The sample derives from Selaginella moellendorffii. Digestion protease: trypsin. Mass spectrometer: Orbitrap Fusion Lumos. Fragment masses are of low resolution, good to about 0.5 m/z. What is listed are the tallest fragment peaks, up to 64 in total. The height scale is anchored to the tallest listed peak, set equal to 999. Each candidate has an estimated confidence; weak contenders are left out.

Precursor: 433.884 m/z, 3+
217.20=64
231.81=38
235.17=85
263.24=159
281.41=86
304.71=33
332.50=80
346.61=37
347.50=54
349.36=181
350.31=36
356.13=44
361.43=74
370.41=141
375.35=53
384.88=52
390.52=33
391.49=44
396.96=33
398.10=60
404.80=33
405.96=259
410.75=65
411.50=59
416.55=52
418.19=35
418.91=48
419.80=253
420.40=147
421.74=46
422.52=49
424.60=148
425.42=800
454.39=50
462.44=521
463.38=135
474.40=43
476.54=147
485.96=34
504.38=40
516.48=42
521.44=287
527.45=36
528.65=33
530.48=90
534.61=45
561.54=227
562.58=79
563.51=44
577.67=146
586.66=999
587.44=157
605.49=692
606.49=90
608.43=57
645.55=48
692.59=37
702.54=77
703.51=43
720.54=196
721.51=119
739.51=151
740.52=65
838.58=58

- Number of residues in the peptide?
  Peptide length = 13 residues.

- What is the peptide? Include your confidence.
  GAPHSASMVLSDK
Estimated probability: 99%

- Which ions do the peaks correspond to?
  281.41 is y5 2+, 349.36 is y3, 350.31 is y3 13C, 370.41 is b8 2+, 390.52 is y7 2+, 419.80 is b9 2+, 425.42 is y8 2+, 462.44 is y4, 463.38 is y4 13C, 476.54 is b10 2+, 521.44 is b6, 561.54 is y5, 562.58 is y5 13C, 577.67 is b12 2+ or y11-H2O 2+, 586.66 is y11 2+, 608.43 is b7, 692.59 is y6, 739.51 is b8, 740.52 is b8 13C, 838.58 is b9

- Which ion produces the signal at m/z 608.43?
  m/z 608.43 is identified as b7, representing the first 7 residues (GAPHSAS), charge 1+.

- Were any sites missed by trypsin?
  None.

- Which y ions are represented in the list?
  y3, y4, y5, y6, y7, y8 and y11.

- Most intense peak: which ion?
  Identity of m/z 586.66: y11 2+ - the last 11 residues (PHSASMVLSDK), charge 2+.